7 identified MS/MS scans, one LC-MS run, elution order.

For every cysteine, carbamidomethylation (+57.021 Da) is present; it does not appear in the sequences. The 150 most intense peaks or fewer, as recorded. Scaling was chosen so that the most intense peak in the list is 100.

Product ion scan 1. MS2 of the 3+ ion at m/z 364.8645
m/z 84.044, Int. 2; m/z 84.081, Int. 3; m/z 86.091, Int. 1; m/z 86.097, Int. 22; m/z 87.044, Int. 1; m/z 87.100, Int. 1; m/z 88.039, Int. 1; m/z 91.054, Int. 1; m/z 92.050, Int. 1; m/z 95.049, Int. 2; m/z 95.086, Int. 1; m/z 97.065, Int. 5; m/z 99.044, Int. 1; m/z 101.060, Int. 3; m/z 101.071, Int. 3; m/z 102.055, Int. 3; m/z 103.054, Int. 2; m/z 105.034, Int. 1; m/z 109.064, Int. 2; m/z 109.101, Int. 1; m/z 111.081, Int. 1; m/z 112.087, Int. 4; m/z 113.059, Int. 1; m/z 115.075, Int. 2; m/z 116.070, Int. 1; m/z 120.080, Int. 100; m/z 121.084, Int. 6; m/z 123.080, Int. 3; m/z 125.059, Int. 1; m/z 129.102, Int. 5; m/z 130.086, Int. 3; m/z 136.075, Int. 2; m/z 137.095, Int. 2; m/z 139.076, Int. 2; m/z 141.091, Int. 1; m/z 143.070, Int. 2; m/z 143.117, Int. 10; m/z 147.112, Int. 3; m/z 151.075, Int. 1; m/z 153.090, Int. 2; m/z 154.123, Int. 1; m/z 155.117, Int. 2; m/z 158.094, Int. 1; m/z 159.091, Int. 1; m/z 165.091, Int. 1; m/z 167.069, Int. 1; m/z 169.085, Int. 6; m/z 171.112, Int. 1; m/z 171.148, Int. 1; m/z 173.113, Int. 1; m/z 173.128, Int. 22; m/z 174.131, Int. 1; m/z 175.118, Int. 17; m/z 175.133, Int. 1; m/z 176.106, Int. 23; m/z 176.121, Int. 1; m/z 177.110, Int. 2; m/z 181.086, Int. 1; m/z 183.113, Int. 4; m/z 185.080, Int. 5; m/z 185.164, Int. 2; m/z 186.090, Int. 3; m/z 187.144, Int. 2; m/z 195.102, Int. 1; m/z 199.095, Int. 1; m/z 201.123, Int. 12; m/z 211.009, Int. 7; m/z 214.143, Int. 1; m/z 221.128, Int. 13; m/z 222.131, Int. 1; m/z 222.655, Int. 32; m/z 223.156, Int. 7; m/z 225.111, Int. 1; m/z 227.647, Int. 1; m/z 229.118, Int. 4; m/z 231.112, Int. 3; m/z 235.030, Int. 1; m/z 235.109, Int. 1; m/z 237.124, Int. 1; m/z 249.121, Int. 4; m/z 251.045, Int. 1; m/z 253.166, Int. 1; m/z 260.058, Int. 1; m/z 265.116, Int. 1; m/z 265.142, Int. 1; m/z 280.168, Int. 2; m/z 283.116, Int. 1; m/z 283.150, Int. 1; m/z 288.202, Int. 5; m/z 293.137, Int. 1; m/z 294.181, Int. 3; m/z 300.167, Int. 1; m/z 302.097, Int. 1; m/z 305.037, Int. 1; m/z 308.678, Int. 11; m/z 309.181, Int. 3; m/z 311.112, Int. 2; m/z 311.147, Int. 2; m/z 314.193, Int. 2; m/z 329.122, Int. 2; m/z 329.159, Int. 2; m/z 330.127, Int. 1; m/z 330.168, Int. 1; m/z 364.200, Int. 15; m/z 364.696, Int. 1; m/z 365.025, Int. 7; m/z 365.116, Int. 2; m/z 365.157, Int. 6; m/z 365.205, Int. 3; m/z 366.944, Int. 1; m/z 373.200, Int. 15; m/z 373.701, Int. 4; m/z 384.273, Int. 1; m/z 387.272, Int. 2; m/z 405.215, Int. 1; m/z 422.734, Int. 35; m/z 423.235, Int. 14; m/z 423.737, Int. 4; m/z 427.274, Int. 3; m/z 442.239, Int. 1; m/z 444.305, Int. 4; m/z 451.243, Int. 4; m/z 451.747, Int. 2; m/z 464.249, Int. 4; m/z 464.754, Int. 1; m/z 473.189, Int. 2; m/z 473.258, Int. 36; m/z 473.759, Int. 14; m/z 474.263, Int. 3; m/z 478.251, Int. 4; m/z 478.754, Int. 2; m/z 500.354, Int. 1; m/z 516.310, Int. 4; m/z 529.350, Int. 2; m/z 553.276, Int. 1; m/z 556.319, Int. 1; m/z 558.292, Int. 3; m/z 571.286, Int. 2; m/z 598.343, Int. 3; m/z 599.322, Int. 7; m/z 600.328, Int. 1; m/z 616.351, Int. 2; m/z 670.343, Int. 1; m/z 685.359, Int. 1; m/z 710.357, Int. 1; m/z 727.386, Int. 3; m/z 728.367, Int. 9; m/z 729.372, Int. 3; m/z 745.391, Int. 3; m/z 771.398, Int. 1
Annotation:
* 175.118 = y1 +R
* 444.305 = y3 +LR
* 222.655 = y3++
* 280.168 = y4++ +D
* 616.351 = y5 +G
* 308.678 = y5++
* 745.391 = y6 +E
* 373.200 = y6++
* 422.734 = y7++ +V
* 473.258 = y8++ +T
* 249.121 = b2 +FT
* 158.094 = y1-NH3
* 314.193 = y2-NH3
* 427.274 = y3-NH3
* 214.143 = y3-NH3++
* 598.343 = y5-H2O
* 599.322 = y5-NH3
* 300.167 = y5-NH3++
* 727.386 = y6-H2O
* 728.367 = y6-NH3
* 464.249 = y8-H2O++
* 231.112 = b2-H2O
* 221.128 = a2
* 173.128 = internal-TV-CO
* 183.113 = internal-TV-H2O
* 201.123 = internal-TV
* 229.118 = internal-VE
* 302.097 = internal-EGD
* 442.239 = internal-GDLR
* 84.044 = immonium E-H2O
* 86.097 = immonium L/I
* 88.039 = immonium D
* 102.055 = immonium E
* 112.087 = immonium R-NH3
* 120.080 = immonium F
* 87.100 = immonium L/I isotope
* 121.084 = immonium F isotope
* 174.131 = internal-TV-CO isotope
* 176.121 = y1 isotope
* 222.131 = a2 isotope
* 223.156 = y3++ isotope
* 309.181 = y5++ isotope
* 373.701 = y6++ isotope
* 423.235 = y7++ isotope
* 423.737 = y7++ 2nd isotope
* 464.754 = y8-H2O++ isotope
* 473.759 = y8++ isotope
* 474.263 = y8++ 2nd isotope
* 600.328 = y5-NH3 isotope
* 729.372 = y6-NH3 isotope
Possible peptides:
1. FTVEGDLRR, almost certain

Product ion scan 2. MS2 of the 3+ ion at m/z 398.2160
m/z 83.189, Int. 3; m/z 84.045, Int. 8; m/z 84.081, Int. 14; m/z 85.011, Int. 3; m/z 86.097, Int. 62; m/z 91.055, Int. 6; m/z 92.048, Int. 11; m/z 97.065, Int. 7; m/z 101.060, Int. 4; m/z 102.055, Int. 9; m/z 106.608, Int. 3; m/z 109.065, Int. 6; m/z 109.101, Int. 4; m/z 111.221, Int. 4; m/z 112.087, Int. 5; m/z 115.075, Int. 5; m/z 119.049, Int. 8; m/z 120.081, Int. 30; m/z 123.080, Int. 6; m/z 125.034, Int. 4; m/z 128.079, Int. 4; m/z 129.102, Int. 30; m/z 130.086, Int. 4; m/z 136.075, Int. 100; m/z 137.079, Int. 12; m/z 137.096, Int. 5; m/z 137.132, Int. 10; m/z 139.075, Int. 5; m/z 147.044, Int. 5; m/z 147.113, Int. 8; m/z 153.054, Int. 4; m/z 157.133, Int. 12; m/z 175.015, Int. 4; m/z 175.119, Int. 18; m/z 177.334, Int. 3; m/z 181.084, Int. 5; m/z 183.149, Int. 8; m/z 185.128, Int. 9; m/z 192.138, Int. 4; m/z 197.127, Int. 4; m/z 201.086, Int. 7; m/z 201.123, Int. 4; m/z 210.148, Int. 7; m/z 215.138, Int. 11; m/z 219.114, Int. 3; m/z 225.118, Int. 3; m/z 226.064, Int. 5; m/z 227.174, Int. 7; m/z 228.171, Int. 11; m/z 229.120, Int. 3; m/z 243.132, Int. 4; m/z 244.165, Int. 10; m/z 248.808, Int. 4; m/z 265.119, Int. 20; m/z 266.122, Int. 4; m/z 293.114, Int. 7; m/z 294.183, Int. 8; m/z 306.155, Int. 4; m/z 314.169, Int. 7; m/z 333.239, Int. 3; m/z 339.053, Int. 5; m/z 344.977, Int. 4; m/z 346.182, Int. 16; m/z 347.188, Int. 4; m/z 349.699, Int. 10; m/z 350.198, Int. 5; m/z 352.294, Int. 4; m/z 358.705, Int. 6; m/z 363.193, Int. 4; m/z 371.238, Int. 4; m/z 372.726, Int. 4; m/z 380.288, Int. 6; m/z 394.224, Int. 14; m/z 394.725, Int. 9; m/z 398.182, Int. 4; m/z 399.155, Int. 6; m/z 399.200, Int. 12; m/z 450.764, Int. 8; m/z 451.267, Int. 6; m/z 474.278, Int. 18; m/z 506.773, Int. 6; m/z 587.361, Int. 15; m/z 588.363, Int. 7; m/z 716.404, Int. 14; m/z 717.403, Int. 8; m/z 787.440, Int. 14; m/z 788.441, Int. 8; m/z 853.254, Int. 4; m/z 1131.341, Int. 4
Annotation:
* 175.119 = y1 +R
* 346.182 = y3 +NG
* 474.278 = y4 +K
* 587.361 = y5 +L
* 294.183 = y5++
* 716.404 = y6 +E
* 358.705 = y6++
* 787.440 = y7 +A
* 394.224 = y7++
* 450.764 = y8++ +L
* 293.114 = b2 +YE
* 349.699 = y6-H2O++
* 506.773 = y9-NH3++
* 265.119 = a2
* 157.133 = internal-LA-CO
* 185.128 = internal-LA
* 201.086 = internal-AE
* 215.138 = internal-EL-CO
* 243.132 = internal-EL
* 314.169 = internal-ELA
* 84.045 = immonium E-H2O
* 84.081 = immonium K-NH3
* 86.097 = immonium L/I
* 102.055 = immonium E
* 112.087 = immonium R-NH3
* 136.075 = immonium Y
* 137.079 = immonium Y isotope
* 266.122 = a2 isotope
* 347.188 = y3 isotope
* 350.198 = y6-H2O++ isotope
* 394.725 = y7++ isotope
* 451.267 = y8++ isotope
* 588.363 = y5 isotope
* 717.403 = y6 isotope
* 788.441 = y7 isotope
Possible peptides:
1. YELAELKNGR, almost certain

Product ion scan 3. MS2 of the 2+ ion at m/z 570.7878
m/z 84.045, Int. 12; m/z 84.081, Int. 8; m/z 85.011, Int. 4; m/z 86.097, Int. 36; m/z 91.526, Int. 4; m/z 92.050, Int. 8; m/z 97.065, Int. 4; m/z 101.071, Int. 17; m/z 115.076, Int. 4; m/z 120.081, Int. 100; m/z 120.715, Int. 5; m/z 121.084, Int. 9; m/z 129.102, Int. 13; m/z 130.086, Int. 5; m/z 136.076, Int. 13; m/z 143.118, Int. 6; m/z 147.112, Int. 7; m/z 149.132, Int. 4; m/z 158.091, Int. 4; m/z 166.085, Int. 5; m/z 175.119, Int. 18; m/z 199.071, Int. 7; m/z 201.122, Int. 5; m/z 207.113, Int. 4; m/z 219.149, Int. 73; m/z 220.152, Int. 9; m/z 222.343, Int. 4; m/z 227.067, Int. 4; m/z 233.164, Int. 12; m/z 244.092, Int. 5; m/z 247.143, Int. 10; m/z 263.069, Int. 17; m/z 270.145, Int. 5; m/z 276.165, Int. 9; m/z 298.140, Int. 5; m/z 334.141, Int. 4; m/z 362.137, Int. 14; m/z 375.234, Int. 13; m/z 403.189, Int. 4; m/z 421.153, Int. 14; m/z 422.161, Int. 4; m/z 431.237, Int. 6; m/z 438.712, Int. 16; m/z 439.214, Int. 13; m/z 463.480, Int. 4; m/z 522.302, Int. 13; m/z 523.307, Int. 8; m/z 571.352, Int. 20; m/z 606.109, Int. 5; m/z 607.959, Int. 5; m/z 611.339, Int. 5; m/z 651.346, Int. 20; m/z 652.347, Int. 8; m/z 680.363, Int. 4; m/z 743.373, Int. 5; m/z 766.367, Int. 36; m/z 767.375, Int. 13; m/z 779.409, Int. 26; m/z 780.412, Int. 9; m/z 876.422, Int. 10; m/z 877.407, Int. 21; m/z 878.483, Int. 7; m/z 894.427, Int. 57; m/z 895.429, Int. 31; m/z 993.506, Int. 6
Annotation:
* 175.119 = y1 +R
* 276.165 = y2 +T
* 375.234 = y3 +V
* 522.302 = y4 +F
* 651.346 = y5 +E
* 766.367 = y6 +D
* 894.427 = y7 +Q
* 993.506 = y8 +V
* 247.143 = b2 +FV
* 158.091 = y1-NH3
* 876.422 = y7-H2O
* 877.407 = y7-NH3
* 438.712 = y7-H2O++
* 219.149 = a2
* 201.122 = internal-VT
* 244.092 = internal-QD
* 84.045 = immonium E-H2O
* 101.071 = immonium Q
* 120.081 = immonium F
* 121.084 = immonium F isotope
* 220.152 = a2 isotope
* 439.214 = y7-H2O++ isotope
* 523.307 = y4 isotope
* 652.347 = y5 isotope
* 767.375 = y6 isotope
* 895.429 = y7 isotope
Possible peptides:
1. FVQDEFVTR, almost certain

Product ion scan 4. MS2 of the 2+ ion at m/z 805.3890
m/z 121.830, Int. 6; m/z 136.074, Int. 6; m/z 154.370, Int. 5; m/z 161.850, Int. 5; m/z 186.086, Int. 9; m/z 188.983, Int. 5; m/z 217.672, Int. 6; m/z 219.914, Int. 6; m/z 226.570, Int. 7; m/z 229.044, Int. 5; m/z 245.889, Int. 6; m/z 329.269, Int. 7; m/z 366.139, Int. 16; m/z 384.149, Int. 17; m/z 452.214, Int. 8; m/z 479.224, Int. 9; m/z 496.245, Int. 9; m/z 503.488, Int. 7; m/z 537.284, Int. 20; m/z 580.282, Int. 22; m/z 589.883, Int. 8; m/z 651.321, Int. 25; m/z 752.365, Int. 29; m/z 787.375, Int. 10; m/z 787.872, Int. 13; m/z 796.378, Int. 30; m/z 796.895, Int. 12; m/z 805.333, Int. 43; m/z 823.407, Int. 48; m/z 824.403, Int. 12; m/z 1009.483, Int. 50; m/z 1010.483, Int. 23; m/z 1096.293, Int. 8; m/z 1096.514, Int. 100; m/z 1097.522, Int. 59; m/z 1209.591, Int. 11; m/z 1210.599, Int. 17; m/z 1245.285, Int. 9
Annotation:
* 580.282 = y6
* 651.321 = y7 +A
* 752.365 = y8 +T
* 823.407 = y9 +A
* 1009.483 = y10 +W
* 1096.514 = y11 +S
* 1209.591 = y12 +L
* 186.086 = b2 +QG
* 787.375 = b7
* 384.149 = b4-NH3
* 496.245 = b5-H2O
* 796.378 = precursor-H2O++
* 1010.483 = y10 isotope
* 1097.522 = y11 isotope
Possible peptides:
1. QGNTLSWATAGGSGFR, almost certain

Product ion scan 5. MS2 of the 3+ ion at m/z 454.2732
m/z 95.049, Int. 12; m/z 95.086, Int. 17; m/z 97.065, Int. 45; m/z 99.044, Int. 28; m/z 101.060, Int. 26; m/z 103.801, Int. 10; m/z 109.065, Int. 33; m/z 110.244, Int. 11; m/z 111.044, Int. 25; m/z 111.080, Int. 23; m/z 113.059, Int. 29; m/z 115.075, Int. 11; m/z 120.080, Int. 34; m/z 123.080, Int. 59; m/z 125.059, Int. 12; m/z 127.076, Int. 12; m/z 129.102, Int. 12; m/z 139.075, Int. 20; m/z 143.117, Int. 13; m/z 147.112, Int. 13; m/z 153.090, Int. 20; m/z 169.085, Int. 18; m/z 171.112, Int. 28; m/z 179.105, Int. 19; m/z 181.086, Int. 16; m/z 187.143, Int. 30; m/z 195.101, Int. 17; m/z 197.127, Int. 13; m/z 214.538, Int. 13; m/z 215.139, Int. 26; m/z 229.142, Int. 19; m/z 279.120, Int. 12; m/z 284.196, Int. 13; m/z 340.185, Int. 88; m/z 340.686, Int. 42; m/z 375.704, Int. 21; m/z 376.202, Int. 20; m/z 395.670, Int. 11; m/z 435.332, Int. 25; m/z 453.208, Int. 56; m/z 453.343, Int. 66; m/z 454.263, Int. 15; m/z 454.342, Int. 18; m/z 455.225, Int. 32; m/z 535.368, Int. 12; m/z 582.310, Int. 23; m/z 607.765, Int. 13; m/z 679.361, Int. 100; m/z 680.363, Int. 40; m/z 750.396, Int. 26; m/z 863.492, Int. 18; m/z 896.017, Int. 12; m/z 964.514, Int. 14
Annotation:
* 582.310 = y6
* 679.361 = y7 +P
* 340.185 = y7++
* 750.396 = y8 +A
* 375.704 = y8++
* 863.492 = y9 +L
* 171.112 = b2 +LG
* 284.196 = b3 +L
* 143.117 = a2
* 340.686 = y7++ isotope
* 376.202 = y8++ isotope
* 680.363 = y7 isotope
Possible peptides:
1. LGLLTLAPGGHVGR, almost certain

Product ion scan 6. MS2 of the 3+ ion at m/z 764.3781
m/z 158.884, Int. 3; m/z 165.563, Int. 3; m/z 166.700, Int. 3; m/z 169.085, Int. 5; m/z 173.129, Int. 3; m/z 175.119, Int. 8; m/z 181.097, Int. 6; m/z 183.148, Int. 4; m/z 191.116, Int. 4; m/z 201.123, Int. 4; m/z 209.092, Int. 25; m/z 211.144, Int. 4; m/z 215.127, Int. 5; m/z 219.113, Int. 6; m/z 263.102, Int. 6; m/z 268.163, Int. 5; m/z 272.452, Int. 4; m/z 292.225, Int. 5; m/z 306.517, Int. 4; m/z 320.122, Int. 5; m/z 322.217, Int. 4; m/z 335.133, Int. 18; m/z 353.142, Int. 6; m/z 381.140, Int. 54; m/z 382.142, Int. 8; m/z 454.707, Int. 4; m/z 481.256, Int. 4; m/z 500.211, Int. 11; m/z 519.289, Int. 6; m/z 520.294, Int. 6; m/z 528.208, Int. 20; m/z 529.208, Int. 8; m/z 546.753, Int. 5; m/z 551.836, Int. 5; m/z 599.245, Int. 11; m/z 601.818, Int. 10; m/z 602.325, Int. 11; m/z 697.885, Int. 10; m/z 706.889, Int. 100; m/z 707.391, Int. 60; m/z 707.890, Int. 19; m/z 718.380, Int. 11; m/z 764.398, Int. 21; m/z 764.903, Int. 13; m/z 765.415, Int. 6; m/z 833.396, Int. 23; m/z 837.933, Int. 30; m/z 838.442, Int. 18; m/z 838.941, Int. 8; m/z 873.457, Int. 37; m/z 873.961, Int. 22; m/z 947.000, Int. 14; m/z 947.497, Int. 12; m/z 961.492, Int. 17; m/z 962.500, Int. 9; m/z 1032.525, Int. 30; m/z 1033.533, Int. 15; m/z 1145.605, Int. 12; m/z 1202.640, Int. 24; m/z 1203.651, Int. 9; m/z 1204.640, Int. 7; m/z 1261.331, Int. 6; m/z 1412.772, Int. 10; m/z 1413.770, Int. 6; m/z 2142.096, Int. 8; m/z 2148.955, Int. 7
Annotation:
* 175.119 = y1 +R
* 718.380 = y6
* 833.396 = y7 +D
* 961.492 = y8 +K
* 481.256 = y8++
* 1032.525 = y9 +A
* 1145.605 = y10 +L
* 1202.640 = y11 +G
* 601.818 = y11++
* 1412.772 = y13 +PL
* 706.889 = y13++
* 837.933 = y15++ +FD
* 873.457 = y16++ +A
* 947.000 = y17++ +F
* 697.885 = y13-H2O++
* 209.092 = b2-H2O
* 381.140 = b4-H2O
* 528.208 = b5-H2O
* 599.245 = b6-H2O
* 183.148 = internal-PL-CO
* 191.116 = internal-FA-CO
* 211.144 = internal-PL
* 219.113 = internal-FA
* 263.102 = internal-DF
* 268.163 = internal-PLG
* 320.122 = internal-GDF
* 382.142 = b4-H2O isotope
* 529.208 = b5-H2O isotope
* 602.325 = y11++ isotope
* 707.391 = y13++ isotope
* 707.890 = y13++ 2nd isotope
* 838.442 = y15++ isotope
* 838.941 = y15++ 2nd isotope
* 873.961 = y16++ isotope
* 947.497 = y17++ isotope
* 962.500 = y8 isotope
* 1033.533 = y9 isotope
* 1203.651 = y11 isotope
* 1413.770 = y13 isotope
Possible peptides:
1. EPGDFAFDPLGLAKDEATLER, almost certain

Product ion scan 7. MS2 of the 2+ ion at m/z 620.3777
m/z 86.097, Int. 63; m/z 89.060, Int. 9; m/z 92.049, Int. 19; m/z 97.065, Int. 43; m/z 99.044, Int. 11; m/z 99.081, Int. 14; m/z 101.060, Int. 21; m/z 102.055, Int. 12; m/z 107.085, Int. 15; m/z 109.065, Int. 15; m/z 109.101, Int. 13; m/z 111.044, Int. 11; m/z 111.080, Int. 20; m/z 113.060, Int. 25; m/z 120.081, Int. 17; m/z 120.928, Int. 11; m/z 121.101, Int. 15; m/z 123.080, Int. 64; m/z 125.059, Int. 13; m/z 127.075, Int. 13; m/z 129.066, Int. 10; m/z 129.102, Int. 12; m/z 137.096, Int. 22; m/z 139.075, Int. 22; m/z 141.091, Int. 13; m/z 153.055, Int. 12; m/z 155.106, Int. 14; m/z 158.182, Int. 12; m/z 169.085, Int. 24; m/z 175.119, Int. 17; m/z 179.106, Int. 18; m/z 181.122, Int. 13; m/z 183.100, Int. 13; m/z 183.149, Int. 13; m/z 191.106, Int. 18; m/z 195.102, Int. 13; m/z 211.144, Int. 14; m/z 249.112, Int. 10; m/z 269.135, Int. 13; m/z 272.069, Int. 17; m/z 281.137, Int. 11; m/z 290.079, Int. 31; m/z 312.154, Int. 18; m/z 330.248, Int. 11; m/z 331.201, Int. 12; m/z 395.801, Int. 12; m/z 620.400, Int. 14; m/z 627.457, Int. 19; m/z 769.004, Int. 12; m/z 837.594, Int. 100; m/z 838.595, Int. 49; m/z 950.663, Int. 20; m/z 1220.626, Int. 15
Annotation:
* 175.119 = y1 +R
* 627.457 = y5
* 837.594 = y7 +PL
* 950.663 = y8 +I
* 290.079 = b2 +EC
* 272.069 = b2-H2O
* 102.055 = a1
* 86.097 = immonium L/I
* 838.595 = y7 isotope
Possible peptides:
1. ECIPLLLLIR, highly likely

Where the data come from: Protein cleavage by trypsin. Mass spectrometer Q Exactive, fragmentation HCD.